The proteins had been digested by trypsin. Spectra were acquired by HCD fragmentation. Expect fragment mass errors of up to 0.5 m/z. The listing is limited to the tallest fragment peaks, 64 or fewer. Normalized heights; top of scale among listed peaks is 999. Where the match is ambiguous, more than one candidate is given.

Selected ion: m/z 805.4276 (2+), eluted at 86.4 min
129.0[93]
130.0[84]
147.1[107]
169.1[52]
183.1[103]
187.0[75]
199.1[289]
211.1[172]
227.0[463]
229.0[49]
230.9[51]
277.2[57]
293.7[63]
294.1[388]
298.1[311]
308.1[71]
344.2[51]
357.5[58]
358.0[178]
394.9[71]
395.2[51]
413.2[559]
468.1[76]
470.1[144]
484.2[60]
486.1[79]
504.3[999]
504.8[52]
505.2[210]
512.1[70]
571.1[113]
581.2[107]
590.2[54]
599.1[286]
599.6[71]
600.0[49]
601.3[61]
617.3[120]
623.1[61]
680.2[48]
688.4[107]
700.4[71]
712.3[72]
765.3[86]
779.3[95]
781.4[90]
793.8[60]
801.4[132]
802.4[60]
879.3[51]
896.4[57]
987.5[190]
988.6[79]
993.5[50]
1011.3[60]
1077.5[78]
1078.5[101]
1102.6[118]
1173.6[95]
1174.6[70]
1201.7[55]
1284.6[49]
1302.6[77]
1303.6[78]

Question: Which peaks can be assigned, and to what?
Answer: 147.1 is y1 +K | 294.1 is y2 +F | 504.3 is y4 +PL | 617.3 is y5 +L | 688.4 is y6 +A | 801.4 is y7 +L | 987.5 is y9 +GE | 1102.6 is y10 +D | 1173.6 is y11 +A | 1302.6 is y12 +E | 700.4 is y13^2 +P | 211.1 is b2 +(-17.03)-QV | 308.1 is b3 +P | 623.1 is b6 +EAD | 680.2 is b7 +G | 993.5 is b10 +ELA | 129.0 is y1-H2O | 277.2 is y2-NH3 | 1284.6 is y12-H2O | 183.1 is a2 | 1078.5 is a11 | 802.4 is y7+i | 988.6 is y9+i | 1174.6 is y11+i | 1303.6 is y12+i

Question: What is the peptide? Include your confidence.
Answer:
  (-17.03)-QVPEADGELALPLFK (confidence 0.99)

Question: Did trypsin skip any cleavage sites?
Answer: It has none.

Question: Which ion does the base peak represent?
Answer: The signal at m/z 504.3 corresponds to y4, namely the last 4 residues (PLFK), charge 1+.

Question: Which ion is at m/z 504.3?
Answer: That's y4 at m/z 504.3, in other words the last 4 residues (PLFK), charge 1+.

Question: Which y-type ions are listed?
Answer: y1, y2, y4, y5, y6, y7, y9, y10, y11, y12 and y13.